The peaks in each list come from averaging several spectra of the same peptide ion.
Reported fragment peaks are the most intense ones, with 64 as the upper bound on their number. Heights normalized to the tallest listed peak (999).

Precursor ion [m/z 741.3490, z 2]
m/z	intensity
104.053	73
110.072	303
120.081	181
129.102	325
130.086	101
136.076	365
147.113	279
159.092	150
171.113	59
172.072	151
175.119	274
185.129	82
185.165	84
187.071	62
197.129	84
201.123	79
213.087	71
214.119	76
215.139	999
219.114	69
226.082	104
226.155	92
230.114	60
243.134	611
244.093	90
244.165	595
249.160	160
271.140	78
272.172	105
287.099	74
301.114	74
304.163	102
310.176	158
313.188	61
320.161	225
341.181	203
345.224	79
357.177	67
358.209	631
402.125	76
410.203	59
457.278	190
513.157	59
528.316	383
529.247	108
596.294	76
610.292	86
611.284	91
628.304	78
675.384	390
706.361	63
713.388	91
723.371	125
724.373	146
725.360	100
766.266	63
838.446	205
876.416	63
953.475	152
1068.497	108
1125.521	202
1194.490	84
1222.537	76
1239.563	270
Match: LENGDDYFAVNPK 0.70; or LENGDN[+0.9840]YFAVNPK 0.20
Assigned peaks for the first candidate: 120.081 (imm(F)); 129.102 (y1-H2O+); 130.086 (y1-NH3+); 136.076 (imm(Y)); 147.113 (y1+); 171.113 (int(AV)); 172.072 (int(NG)); 214.119 (int(VN)); 215.139 (a2+); 219.114 (int(FA)); 226.082 (int(EN-H2O)); 226.155 (y2-H2O+); 243.134 (b2+); 244.093 (int(EN)); 244.165 (y2+); 287.099 (int(NGD)); 301.114 (int(ENG)); 341.181 (y3-NH3+); 357.177 (b3+); 358.209 (y3+); 402.125 (int(NGDD)); 457.278 (y4+); 528.316 (y5+); 611.284 (y11-H2O++); 675.384 (y6+); 838.446 (y7+); 953.475 (y8+); 1068.497 (y9+); 1125.521 (y10+); 1222.537 (y11-NH3+); 1239.563 (y11+)

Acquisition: Species: Escherichia coli. MS/MS fragmentation: HCD.